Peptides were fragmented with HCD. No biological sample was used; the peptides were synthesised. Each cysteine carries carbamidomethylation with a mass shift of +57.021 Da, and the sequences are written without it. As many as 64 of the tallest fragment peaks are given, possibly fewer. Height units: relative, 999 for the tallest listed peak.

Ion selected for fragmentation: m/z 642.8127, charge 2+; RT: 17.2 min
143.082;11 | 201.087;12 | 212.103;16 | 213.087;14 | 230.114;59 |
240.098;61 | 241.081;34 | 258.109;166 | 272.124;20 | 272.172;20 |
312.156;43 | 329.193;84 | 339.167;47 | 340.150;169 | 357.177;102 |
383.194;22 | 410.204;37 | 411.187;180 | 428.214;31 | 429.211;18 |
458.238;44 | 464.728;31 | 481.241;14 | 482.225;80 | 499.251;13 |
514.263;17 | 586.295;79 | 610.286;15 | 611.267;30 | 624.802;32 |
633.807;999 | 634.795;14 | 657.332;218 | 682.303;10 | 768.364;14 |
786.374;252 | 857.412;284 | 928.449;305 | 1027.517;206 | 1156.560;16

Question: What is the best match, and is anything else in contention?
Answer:
1. QEVAAEAQEGPR 99%

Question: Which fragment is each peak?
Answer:
internal-AA 143.082
internal-AE 201.087
a2+ 230.114
b2-H2O+ 240.098
b2-NH3+ 241.081
b2+ 258.109
internal-AAE 272.124
y2+ 272.172
y3+ 329.193
b3-H2O+ 339.167
b3-NH3+ 340.150
b3+ 357.177
b4-H2O+ 410.204
b4-NH3+ 411.187
b4+ 428.214
y8++ 429.211
y4+ 458.238
y9++ 464.728
b5-H2O+ 481.241
b5-NH3+ 482.225
b5+ 499.251
y10++ 514.263
y5+ 586.295
b6-H2O+ 610.286
b6-NH3+ 611.267
precursor-H2O++ 633.807
y6+ 657.332
b7-NH3+ 682.303
y7-H2O+ 768.364
y7+ 786.374
y8+ 857.412
y9+ 928.449
y10+ 1027.517
y11+ 1156.560